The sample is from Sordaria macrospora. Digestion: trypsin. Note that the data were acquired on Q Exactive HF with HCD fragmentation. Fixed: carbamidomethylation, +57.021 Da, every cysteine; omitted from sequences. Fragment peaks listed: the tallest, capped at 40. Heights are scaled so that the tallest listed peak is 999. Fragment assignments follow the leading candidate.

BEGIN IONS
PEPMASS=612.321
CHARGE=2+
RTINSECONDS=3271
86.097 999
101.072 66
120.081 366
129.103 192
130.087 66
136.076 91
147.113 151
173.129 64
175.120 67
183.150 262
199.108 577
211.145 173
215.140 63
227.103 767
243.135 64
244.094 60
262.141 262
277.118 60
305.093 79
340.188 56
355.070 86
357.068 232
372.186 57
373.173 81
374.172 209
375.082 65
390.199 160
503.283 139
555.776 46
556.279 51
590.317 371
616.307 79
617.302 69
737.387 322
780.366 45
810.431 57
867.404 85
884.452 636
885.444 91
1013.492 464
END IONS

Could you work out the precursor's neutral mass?
Result 1222.627 Da; calc: (m/z − 1.00728) × 2.

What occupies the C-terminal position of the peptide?
Lysine, K.

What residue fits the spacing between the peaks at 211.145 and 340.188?
The separation is 129.043, consistent with glutamate (E) at residue mass 129.043.

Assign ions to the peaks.
- L/I immonium, 86.097
- Q immonium, 101.072
- F immonium, 120.081
- y(1)-H2O, 129.103
- y(1)-NH3, 130.087
- y(1), 147.113
- a(2), 183.150
- PE-CO internal, 199.108
- b(2), 211.145
- PE internal, 227.103
- QD internal, 244.094
- y(2), 262.141
- EF internal, 277.118
- b(3), 340.188
- y(3)-H2O, 372.186
- y(3)-NH3, 373.173
- PEF internal, 374.172
- y(3), 390.199
- y(4), 503.283
- y(9)^2+, 555.776
- y(9)^2+ iso1, 556.279
- y(5), 590.317
- b(5)-H2O, 616.307
- y(6), 737.387
- y(7), 884.452
- y(8), 1013.492

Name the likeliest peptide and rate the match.
1. LPEFFSLQDK | 99%

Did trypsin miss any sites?
None present.

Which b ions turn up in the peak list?
b2 and b3.